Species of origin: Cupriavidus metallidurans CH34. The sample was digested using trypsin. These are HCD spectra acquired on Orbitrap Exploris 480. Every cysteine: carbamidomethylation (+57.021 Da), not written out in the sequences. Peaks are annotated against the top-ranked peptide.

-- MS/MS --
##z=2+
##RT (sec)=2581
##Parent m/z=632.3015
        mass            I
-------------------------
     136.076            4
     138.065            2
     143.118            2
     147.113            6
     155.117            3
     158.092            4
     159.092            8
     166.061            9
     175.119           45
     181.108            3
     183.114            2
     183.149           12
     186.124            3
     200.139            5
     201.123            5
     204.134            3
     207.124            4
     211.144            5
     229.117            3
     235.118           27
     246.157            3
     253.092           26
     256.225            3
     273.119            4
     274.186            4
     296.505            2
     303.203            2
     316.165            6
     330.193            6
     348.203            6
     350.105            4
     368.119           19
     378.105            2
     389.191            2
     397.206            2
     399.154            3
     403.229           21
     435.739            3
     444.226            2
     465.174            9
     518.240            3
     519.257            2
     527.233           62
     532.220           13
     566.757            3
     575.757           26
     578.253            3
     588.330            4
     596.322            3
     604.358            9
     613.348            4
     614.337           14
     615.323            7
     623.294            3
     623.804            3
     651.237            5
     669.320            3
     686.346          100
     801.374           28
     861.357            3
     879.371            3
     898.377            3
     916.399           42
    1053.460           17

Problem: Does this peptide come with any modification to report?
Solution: Modifications to report: none.

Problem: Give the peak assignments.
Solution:
y1+ +R: 175.119
y3+ +ID: 403.229
y6+ +PAD: 686.346
y7+ +D: 801.374
y8+ +D: 916.399
y9+ +H: 1053.460
y9++: 527.233
y10++ +P: 575.757
b2+ +LP: 211.144
b3+ +H: 348.203
b5+ +DD: 578.253
y1-NH3+: 158.092
y2-NH3+: 273.119
y6-NH3+: 669.320
y10-H2O++: 566.757
b3-H2O+: 330.193
a2+: 183.149
precursor-H2O++: 623.294
internal DI-CO: 201.123
internal PH-CO: 207.124
internal DI: 229.117
internal PH: 235.118
internal HD: 253.092
internal HDD: 368.119
internal PADI: 397.206
internal DDPA: 399.154
internal PHDD: 465.174

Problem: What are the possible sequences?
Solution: LPHDDPADIDR
Assignment confidence: 99%
Other candidates: none

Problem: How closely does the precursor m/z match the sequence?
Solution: Calculation gives m/z 632.3018, hence an error of -0.5 ppm.

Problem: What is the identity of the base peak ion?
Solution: The ion at m/z 686.346 is y6+, corresponding to the last 6 residues (PADIDR), charge 1+.

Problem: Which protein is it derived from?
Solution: Peptidase M20 dimerisation domain-containing protein (Rmet_3665, Q1LH39), residues 357 to 367.

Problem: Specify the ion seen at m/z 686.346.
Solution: That's y6+ at m/z 686.346, in other words the last 6 residues (PADIDR), charge 1+.